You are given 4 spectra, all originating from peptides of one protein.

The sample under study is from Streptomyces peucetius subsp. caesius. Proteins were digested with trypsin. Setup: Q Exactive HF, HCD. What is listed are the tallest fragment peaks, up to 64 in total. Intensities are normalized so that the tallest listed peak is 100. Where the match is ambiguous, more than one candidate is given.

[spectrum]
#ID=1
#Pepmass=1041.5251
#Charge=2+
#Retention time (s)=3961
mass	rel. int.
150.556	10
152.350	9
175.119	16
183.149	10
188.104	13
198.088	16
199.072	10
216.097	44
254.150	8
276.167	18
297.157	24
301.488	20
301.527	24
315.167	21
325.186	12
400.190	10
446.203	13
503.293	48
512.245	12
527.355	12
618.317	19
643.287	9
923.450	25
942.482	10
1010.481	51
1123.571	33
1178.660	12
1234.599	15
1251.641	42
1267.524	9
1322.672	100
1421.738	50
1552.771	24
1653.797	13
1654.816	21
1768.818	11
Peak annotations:
y1+	175.119
a2+	188.104
b2-H2O+	198.088
b2-NH3+	199.072
b2+	216.097
y2+	276.167
b3-H2O+	297.157
b3+	315.167
internal VNTM	446.203
y4+	503.293
b5-H2O+	512.245
y5+	618.317
b6-H2O+	643.287
y8+	923.450
y9+	1010.481
y10+	1123.571
y11-NH3+	1234.599
y11+	1251.641
y12+	1322.672
y13+	1421.738
y14+	1552.771
y15+	1653.797
Assignment: NTVNTMVAQLSSFADQVTR [secure, 99%]

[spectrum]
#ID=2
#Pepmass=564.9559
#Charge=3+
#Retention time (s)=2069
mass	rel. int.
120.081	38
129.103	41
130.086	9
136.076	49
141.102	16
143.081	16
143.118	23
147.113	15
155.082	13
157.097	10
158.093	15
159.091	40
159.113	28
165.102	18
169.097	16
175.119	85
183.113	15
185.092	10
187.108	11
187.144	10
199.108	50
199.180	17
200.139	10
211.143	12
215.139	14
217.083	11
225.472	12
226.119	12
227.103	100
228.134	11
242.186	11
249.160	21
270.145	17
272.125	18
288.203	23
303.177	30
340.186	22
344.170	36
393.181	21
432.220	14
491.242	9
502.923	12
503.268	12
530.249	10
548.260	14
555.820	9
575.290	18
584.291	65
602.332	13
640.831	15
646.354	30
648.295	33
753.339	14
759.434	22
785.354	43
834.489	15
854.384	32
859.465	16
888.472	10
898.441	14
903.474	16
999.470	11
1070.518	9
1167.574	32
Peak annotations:
y1-NH3+	158.093
a2+	159.113
b2-H2O+	169.097
y1+	175.119
b2+	187.108
internal PAT	270.145
y2+	303.177
internal PEL	340.186
y6++	393.181
y3+	432.220
y8-H2O++	491.242
y13+++	502.923
y10-H2O++	575.290
y10++	584.291
y11++	640.831
y5+	648.295
y6+	785.354
y7+	898.441
y9+	1070.518
y10+	1167.574
Assignment: VSPELPATLHTDEQR [secure, 99%]

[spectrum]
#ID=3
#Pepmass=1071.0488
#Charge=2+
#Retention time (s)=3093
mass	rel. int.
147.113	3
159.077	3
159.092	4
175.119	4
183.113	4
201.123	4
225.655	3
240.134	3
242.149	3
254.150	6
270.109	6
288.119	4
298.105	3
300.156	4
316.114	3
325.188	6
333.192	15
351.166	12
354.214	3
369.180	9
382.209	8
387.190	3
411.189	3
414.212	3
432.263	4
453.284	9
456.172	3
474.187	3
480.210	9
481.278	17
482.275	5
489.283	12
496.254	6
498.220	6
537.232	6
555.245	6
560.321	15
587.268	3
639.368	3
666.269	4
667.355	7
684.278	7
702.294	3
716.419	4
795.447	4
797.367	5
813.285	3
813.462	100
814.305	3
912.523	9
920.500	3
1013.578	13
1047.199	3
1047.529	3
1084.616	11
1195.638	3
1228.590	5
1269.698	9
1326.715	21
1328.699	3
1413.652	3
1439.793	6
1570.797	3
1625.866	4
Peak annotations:
y1+	147.113
internal GT	159.077
imm W	159.092
a2+	201.123
internal VPG	254.150
internal GTE-H2O	270.109
internal GTE	288.119
internal EGE-H2O	298.105
internal GEL	300.156
internal EGE	316.114
internal PGVA	325.188
y2+	333.192
b4-H2O+	369.180
internal PGVAG	382.209
b4+	387.190
internal AGVW	414.212
y3+	432.263
internal PGVAGV	481.278
y4+	489.283
b5-H2O+	498.220
b6-H2O+	555.245
y5+	560.321
b7-H2O+	684.278
b7+	702.294
b8-H2O+	797.367
y8+	813.462
y9+	912.523
y10+	1013.578
y11+	1084.616
y12-NH3+	1195.638
y13+	1269.698
y14+	1326.715
y15+	1439.793
y17+	1625.866
Assignment: EVGTEGELGGQATVPGVAGVWK [secure, 99%]

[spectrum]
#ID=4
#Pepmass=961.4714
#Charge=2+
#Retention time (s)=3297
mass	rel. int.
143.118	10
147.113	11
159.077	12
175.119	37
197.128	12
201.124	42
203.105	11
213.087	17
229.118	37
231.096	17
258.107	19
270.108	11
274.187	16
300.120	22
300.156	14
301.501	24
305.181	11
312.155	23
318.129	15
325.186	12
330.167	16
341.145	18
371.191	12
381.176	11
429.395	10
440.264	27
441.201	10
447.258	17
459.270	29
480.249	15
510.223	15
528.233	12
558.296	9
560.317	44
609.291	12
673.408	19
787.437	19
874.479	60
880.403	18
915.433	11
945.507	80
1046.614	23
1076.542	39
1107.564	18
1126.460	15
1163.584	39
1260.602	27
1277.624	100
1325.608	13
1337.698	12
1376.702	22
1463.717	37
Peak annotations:
internal AS	159.077
y1+	175.119
a2+	201.124
internal TE-CO	203.105
internal TE-H2O	213.087
b2+	229.118
internal TE	231.096
y2+	274.187
internal TES-H2O	300.120
b3-H2O+	312.155
internal TES	318.129
b3+	330.167
b4-H2O+	441.201
y4+	459.270
b5-H2O+	528.233
y5+	560.317
y6+	673.408
y7+	787.437
y8+	874.479
y9+	945.507
y10+	1076.542
y11+	1163.584
y12-NH3+	1260.602
y12+	1277.624
y13+	1376.702
y14+	1463.717
Assignment: DLTESVNSMASNLTGQVR [secure, 99%]

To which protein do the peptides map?
histidine kinase (OGH68_27195, A0ABY6IFS0).